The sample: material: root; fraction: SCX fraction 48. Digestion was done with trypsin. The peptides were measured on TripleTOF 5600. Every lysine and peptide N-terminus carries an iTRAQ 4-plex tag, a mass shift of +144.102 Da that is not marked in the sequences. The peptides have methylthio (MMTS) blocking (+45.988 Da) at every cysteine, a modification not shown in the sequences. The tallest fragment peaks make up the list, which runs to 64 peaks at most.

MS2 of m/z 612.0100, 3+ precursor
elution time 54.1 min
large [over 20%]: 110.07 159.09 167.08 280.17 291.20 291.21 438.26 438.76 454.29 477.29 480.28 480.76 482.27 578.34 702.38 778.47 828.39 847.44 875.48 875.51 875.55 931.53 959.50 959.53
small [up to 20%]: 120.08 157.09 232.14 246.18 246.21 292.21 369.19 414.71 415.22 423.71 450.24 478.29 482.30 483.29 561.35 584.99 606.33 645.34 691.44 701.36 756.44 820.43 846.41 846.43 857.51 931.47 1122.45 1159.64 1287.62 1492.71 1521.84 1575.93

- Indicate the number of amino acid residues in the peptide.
  It has 14 residues.

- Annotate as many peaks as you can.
  291.21,y1
477.29,y2
578.34,y3
778.47,y5
875.51,y6
438.26,y6^2+
232.14,b1
645.34,b4
702.38,b5
846.43,b7
423.71,b7^2+
959.50,b8
857.51,y6-H2O
414.71,b7-H2O^2+
454.29,a3
606.33,parent-NH3^3+
110.07,immonium H
438.76,y6^2+ iso1

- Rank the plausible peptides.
  - SHLYGSGLPSLTWK: 99%

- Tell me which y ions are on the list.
  y1, y2, y3, y5 and y6.